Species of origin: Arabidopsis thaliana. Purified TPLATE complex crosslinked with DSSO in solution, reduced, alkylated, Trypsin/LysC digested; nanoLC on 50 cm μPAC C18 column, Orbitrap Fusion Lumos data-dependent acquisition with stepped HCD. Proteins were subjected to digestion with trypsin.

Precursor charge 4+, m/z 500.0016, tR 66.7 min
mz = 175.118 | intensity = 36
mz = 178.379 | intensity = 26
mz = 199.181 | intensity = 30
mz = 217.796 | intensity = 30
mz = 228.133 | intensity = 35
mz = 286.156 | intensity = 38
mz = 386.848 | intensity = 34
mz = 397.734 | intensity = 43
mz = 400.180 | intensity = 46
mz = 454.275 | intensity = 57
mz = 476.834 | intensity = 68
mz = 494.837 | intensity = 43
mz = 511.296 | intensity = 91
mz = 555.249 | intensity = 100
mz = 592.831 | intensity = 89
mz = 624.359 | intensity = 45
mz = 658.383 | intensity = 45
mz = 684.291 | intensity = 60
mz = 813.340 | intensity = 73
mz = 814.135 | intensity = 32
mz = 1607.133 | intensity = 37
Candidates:
1. REPGDEEYNLAVH(+57.02)AALR (70%)
Fragment assignments: 175.118 -> y1; 624.359 -> y5; 397.734 -> y7^2+; 454.275 -> y8^2+; 511.296 -> y9^2+; 592.831 -> y10^2+; 555.249 -> b5; 684.291 -> b6; 813.340 -> b7; 228.133 -> int(NL)